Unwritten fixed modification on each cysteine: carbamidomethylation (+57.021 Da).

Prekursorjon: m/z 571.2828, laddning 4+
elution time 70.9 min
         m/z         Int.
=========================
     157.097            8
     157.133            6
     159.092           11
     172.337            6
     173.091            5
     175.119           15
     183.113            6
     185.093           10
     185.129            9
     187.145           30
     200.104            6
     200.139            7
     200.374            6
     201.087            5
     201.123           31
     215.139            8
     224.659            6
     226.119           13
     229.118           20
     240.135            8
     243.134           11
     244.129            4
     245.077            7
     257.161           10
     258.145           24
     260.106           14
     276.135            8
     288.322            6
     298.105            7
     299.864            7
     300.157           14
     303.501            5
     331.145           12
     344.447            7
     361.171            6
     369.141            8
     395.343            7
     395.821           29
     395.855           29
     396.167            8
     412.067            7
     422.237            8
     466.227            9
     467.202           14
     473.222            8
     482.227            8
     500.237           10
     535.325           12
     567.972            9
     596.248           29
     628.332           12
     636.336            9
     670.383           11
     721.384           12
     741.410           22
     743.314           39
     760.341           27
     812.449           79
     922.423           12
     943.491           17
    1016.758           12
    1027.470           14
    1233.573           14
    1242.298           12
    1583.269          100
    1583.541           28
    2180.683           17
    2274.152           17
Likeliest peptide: QFHAEFFQPDKWADLFQK, good, 90%
Chemical formula: C110H148N26O28
Monoisotopic mass: 2281.0956 Da
Precursor mass error: +2.8 ppm
Share of listed intensity explained: 24%
Organism: Schistosoma mansoni
Neutral mass: 2281.102 Da
Stretches of unproven order: Q1-F2, H3-F6, F7-W12, A13-D14, F16-K18
Matched peaks: 422.237 y3+, 535.325 y4+, 721.384 y6+, 276.135 b2+, 760.341 b6+, 257.161 y2-H2O+, 258.145 y2-NH3+, 396.167 b3-NH3+, 466.227 b4-H2O+, 467.202 b4-NH3+, 596.248 b5-NH3+, 743.314 b6-NH3+, 922.423 b15-NH3++, 300.157 internal ADL, 159.092 immonium W

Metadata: Species: Schistosoma mansoni. The sample: material: esophageal fragment; time: adult, 45 days after mouse infection. enzyme=trypsin.